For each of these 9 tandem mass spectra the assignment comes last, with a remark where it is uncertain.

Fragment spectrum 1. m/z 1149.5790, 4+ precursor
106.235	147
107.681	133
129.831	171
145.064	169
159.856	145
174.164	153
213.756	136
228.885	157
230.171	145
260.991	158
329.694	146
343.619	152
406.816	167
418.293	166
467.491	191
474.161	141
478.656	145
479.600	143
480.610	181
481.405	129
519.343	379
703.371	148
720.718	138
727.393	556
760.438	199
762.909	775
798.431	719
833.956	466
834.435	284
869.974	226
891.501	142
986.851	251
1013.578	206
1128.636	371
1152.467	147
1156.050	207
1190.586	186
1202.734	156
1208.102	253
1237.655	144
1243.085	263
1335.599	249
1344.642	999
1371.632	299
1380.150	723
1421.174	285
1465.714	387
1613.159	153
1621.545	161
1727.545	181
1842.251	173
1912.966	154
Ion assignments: 1208.102 (y20^2); 1344.642 (y23^2); 1380.150 (y24^2); 418.293 (b1); 519.343 (b2); 760.438 (b4); 1013.578 (b7); 1128.636 (b8); 1156.050 (y19-NH3^2); 1243.085 (y21-NH3^2); 1371.632 (y24-NH3^2); 1421.174 (y25-NH3^2)
Sequence: [iTRAQ8plex]-ITP[Oxidation]QPGVDPVEAAAAVAGESSTATWTVVWTDLLTAC[Carbamidomethyl]DRYR, 25%; [iTRAQ8plex]-ITPQP[Oxidation]GVDPVEAAAAVAGESSTATWTVVWTDLLTAC[Carbamidomethyl]DRYR, 15%

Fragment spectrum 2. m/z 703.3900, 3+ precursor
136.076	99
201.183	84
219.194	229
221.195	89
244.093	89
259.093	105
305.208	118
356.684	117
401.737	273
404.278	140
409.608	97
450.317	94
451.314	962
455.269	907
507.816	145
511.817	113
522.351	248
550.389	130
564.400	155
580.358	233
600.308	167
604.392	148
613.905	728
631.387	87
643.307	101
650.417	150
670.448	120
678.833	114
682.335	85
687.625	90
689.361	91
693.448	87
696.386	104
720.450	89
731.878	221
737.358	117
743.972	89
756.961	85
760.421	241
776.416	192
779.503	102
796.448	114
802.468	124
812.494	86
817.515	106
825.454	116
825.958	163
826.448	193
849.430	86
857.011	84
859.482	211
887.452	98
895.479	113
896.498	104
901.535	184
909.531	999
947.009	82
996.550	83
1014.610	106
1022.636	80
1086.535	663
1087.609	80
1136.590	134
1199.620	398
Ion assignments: 451.314 (y1); 550.389 (y2); 812.494 (y4); 909.531 (y5); 455.269 (y5^2); 1022.636 (y6); 511.817 (y6^2); 696.386 (b3); 1086.535 (b6); 1199.620 (b7); 825.454 (b4-H2O); 136.076 (imm Y)
Sequence: [iTRAQ8plex]-YLN[Deamidated]FDQLPDFVK[iTRAQ8plex], 90%; [iTRAQ8plex]-YLNFDQ[Deamidated]LPDFVK[iTRAQ8plex], 5%
Mods: an iTRAQ 8-plex tag on the N-terminus, deamidation on N3 and an iTRAQ 8-plex tag on K12 | Calculated monoisotopic mass: 2107.1451 Da

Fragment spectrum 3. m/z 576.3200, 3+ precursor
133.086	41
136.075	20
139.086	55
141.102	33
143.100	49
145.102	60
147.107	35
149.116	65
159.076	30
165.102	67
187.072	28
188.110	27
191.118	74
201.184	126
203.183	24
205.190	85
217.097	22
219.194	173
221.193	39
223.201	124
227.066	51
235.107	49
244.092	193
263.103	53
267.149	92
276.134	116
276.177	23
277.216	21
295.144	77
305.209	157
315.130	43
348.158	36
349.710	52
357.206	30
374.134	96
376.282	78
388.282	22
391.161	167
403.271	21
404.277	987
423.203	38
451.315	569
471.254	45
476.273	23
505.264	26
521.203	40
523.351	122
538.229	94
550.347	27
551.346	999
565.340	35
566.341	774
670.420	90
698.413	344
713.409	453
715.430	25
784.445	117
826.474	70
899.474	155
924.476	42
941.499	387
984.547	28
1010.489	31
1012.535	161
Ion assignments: 451.315 (y1); 566.341 (y2); 713.409 (y3); 357.206 (y3^2); 784.445 (y4); 899.474 (y5); 404.277 (b1); 551.346 (b2); 698.413 (b3); 826.474 (b4); 941.499 (b5); 1012.535 (b6); 505.264 (y6-H2O^2); 924.476 (b5-NH3); 376.282 (a1); 523.351 (a2); 670.420 (a3); 159.076 (DA-CO internal); 187.072 (DA internal); 235.107 (FD-CO internal); 244.092 (QD internal); 263.103 (FD internal); 267.149 (FF-CO internal); 276.134 (FQ internal); 295.144 (FF internal); 315.130 (QDA internal); 391.161 (FQD internal); 423.203 (FFQ internal); 538.229 (FFQD internal); 305.209 (cleaved tag)
Sequence: [iTRAQ8plex]-VFFQDAFDK[iTRAQ8plex] as its M+2 isotope, 99%
Mods: an iTRAQ 8-plex tag on the N-terminus and an iTRAQ 8-plex tag on K9 | Calculated monoisotopic mass: 1723.9395 Da

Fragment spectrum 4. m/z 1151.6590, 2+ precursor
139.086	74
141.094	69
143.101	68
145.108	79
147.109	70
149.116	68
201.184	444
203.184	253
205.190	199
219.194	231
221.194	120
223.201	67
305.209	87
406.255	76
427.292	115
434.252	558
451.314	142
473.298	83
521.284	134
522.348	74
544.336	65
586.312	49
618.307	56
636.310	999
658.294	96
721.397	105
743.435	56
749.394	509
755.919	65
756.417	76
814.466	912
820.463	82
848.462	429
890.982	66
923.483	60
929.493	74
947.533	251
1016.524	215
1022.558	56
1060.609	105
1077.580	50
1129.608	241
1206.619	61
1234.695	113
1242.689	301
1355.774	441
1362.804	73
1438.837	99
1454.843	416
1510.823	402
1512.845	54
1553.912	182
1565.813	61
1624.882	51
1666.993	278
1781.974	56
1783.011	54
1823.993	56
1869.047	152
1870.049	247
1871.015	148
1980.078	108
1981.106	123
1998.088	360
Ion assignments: 451.314 (y1); 522.348 (y2); 929.493 (y6); 1016.524 (y7); 1129.608 (y8); 1242.689 (y9); 1355.774 (y10); 1454.843 (y11); 1553.912 (y12); 1666.993 (y13); 1869.047 (y15); 434.252 (b1); 521.284 (b2); 636.310 (b3); 749.394 (b4); 848.462 (b5); 947.533 (b6); 1060.609 (b7); 1510.823 (b11); 406.255 (a1); 721.397 (a4); 820.463 (a5); 427.292 (LLIS internal); 305.209 (cleaved tag); 1870.049 (y15 13C)
Sequence: [iTRAQ8plex]-ESDLVVLLISDAAQAK[iTRAQ8plex] and a sodium ion in place of a proton (+21.982 Da), position not fixed by the fragments, 90%

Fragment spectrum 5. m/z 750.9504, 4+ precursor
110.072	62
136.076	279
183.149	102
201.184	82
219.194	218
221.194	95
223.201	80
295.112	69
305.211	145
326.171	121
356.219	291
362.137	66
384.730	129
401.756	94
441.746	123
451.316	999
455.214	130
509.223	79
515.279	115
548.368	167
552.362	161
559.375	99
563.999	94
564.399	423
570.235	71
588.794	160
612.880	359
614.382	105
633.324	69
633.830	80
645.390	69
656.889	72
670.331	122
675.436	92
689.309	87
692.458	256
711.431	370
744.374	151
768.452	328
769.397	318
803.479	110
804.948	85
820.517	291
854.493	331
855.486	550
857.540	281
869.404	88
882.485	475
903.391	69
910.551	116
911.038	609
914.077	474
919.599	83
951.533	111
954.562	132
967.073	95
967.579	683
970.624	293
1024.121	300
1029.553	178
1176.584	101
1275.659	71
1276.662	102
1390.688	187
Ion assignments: no assignments
Sequence: no confident match

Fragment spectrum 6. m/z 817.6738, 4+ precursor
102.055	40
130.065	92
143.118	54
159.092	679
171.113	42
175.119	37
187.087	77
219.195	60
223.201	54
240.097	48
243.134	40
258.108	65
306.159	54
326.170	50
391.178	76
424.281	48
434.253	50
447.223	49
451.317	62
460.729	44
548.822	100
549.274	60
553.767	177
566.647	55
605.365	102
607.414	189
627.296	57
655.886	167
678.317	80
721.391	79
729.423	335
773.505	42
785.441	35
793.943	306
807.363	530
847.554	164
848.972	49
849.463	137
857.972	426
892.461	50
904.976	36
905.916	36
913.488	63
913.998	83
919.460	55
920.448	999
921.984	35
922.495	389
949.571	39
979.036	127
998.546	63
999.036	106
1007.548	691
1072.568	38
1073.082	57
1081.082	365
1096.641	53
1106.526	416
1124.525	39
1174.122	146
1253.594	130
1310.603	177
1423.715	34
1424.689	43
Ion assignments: 175.119 (y1); 607.414 (y2); 949.571 (y5); 1096.641 (y6); 548.822 (y6^2); 605.365 (y7^2); 655.886 (y8^2); 729.423 (y9^2); 793.943 (y10^2); 857.972 (y11^2); 922.495 (y12^2); 979.036 (y13^2); 1007.548 (y14^2); 1081.082 (y15^2); 1174.122 (y16^2); 434.253 (b1); 549.274 (b2); 678.317 (b3); 807.363 (b4); 920.448 (b5); 1106.526 (b6); 1253.594 (b7); 1310.603 (b8); 1423.715 (b9); 848.972 (y11-H2O^2); 849.463 (y11-NH3^2); 913.488 (y12-H2O^2); 998.546 (y14-H2O^2); 999.036 (y14-NH3^2); 1072.568 (y15-NH3^2); 143.118 (GL-CO internal); 171.113 (GL internal); 240.097 (EQ-H2O internal); 243.134 (EI internal); 258.108 (EQ internal); 391.178 (WFG internal); 447.223 (FGLE internal); 102.055 (imm E); 159.092 (imm W)
Sequence: [iTRAQ8plex]-EDEEIWFGLEQEFTLFNLDK[iTRAQ8plex]R as its M+1 isotope, 99%
Mods: an iTRAQ 8-plex tag on the N-terminus and an iTRAQ 8-plex tag on K20 | Calculated monoisotopic mass: 3265.6757 Da

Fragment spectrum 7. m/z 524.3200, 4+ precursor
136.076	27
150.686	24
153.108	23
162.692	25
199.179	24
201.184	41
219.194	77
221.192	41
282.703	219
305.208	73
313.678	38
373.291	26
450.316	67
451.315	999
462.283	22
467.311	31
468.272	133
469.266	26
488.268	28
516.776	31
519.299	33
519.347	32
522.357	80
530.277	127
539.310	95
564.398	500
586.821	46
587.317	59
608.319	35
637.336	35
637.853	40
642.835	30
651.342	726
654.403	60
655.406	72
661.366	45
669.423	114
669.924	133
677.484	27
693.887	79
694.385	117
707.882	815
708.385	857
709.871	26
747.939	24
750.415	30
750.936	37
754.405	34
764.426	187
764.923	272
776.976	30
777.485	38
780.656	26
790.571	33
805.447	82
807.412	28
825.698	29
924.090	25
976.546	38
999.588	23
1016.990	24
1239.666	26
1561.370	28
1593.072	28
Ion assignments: 451.315 (y1); 564.398 (y2); 282.703 (y2^2); 677.484 (y3); 790.571 (y4); 669.423 (y9^2); 776.976 (y11^2); 468.272 (b1); 539.310 (b2); 754.405 (b4); 530.277 (b7^2); 586.821 (b8^2); 651.342 (b9^2); 707.882 (b10^2); 764.426 (b11^2); 642.835 (b9-NH3^2); 519.299 (precursor-NH3^4); 661.366 (PAHIEI internal); 136.076 (imm Y); 587.317 (b8^2 13C); 669.924 (y9^2 13C); 708.385 (b10^2 13C); 764.923 (b11^2 13C)
Sequence: [iTRAQ8plex]-YASQPAHIEIILK[iTRAQ8plex] as its M+3 isotope, 99%
Mods: an iTRAQ 8-plex tag on the N-terminus and an iTRAQ 8-plex tag on K13 | Calculated monoisotopic mass: 2090.2349 Da

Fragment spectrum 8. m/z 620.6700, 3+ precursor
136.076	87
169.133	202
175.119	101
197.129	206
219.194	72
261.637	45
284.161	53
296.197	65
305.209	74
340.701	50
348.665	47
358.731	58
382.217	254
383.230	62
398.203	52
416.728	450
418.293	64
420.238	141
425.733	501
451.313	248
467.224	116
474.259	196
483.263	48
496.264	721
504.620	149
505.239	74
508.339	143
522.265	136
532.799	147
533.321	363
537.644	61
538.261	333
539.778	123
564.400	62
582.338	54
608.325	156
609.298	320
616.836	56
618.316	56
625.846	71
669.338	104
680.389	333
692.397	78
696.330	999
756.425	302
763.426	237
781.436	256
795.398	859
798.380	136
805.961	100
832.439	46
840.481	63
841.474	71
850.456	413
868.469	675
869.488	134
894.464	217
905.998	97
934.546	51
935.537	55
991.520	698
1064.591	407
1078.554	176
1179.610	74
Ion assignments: 175.119 (y1); 467.224 (y3); 538.261 (y4); 609.298 (y5); 696.330 (y6); 348.665 (y6^2); 795.398 (y7); 398.203 (y7^2); 894.464 (y8); 991.520 (y9); 496.264 (y9^2); 1078.554 (y10); 539.778 (y10^2); 1179.610 (y11); 420.238 (b1); 533.321 (b2); 680.389 (b3); 781.436 (b4); 868.469 (b5); 1064.591 (b7); 763.426 (b4-H2O); 850.456 (b5-H2O); 840.481 (a5); 169.133 (PV-CO internal); 197.129 (PV internal); 284.161 (SPV internal); 296.197 (PVV internal); 383.230 (SPVV internal); 136.076 (imm Y)
Sequence: [iTRAQ8plex]-DLFTSPVVSAAYER as its M+1 isotope, 99%
Mods: an iTRAQ 8-plex tag on the N-terminus | Calculated monoisotopic mass: 1857.9779 Da

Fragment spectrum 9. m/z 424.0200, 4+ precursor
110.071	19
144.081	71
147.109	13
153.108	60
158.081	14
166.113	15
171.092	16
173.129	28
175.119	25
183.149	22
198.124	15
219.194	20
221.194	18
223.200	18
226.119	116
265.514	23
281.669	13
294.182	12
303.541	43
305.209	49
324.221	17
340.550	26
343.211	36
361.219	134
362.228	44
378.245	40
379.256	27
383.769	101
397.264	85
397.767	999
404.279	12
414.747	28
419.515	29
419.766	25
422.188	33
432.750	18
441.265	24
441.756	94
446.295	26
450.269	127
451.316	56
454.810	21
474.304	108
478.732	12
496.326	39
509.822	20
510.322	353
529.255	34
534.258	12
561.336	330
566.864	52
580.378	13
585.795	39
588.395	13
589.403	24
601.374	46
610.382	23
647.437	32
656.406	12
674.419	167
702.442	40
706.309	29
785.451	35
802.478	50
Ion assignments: 175.119 (y1); 361.219 (y3); 474.304 (y4); 561.336 (y5); 674.419 (y6); 802.478 (y7); 450.269 (y8^2); 362.228 (b1); 397.767 (b2^2); 446.295 (b3^2); 510.322 (b4^2); 566.864 (b5^2); 610.382 (b6^2); 343.211 (y3-H2O); 656.406 (y6-H2O); 785.451 (y7-NH3); 441.265 (y8-H2O^2); 441.756 (y8-NH3^2); 601.374 (b6-H2O^2); 419.515 (precursor-H2O^4); 419.766 (precursor-NH3^4); 198.124 (PQ-CO internal); 226.119 (PQ internal)
Sequence: [iTRAQ8plex]-GK[iTRAQ8plex]PQLSISVR, 99%
Mods: an iTRAQ 8-plex tag on the N-terminus and an iTRAQ 8-plex tag on K2 | Calculated monoisotopic mass: 1692.0508 Da

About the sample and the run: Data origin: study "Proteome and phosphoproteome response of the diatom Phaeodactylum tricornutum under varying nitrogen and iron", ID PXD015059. The sample derives from Phaeodactylum tricornutum. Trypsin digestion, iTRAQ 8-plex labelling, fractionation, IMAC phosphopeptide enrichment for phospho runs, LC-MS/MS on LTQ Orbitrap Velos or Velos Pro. The proteins had been digested by trypsin. The mass spectrometer used for acquisition was LTQ Orbitrap Velos.